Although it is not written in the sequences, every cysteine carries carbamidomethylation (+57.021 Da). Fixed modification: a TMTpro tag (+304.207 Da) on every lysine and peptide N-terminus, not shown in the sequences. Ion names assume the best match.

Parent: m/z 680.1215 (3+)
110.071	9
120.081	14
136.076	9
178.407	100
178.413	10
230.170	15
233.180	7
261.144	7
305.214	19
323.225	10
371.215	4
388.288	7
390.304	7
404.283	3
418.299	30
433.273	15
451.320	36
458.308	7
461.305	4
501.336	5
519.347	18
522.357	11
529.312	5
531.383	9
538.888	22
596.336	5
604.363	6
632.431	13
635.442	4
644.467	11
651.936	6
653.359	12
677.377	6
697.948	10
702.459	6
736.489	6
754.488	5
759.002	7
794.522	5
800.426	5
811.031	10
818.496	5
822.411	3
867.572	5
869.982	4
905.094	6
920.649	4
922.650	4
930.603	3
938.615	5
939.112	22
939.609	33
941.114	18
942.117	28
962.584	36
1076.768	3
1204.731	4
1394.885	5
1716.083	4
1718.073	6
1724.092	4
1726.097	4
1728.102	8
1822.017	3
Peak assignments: 305.214 = whole tag; 390.304 = a1; 418.299 = b1; 433.273 = y5++; 451.320 = y1; 522.357 = y2; 531.383 = b2; 538.888 = b4++; 635.442 = y3; 644.467 = b3; 651.936 = b6++; 697.948 = y7++; 702.459 = b7++; 736.489 = y4; 754.488 = y8++; 759.002 = b8++; 794.522 = b9++; 811.031 = y9++; 962.584 = y6; 1076.768 = b4; 1394.885 = y7
Putative peptide: ILIKPETLAK, probability 99%
Modifications: only the fixed ones
Elemental formula: C77[13C]21H171N15[15N]6O23
Theoretical neutral mass: 2037.3383 Da
Bonds covered: 9 of 9
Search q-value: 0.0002
From protein: Nardilysin (NRDC, O43847)
Location: 805-814
Taxon: Homo sapiens
Observed mass: 2037.343 Da
Cleavage: one end was not made by the enzyme
Order not shown by the fragments: none

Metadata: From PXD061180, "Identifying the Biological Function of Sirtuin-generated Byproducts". Sample species: Homo sapiens. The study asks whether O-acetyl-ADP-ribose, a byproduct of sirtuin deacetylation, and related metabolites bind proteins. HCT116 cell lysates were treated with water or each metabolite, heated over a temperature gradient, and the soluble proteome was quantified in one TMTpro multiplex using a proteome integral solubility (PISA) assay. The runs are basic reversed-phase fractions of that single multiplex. Recorded for this sample: strain: HCT116; material: cell lysate; extract: soluble fraction after 48-58 °C heat gradient; multiplexed treatments: water control, O-acetyl-ADP-ribose, ADP-ribose, nicotinamide, NAD, AMP (1 mM each). Proteolytic enzyme: trypsin. These are HCD spectra acquired on Orbitrap Fusion Lumos.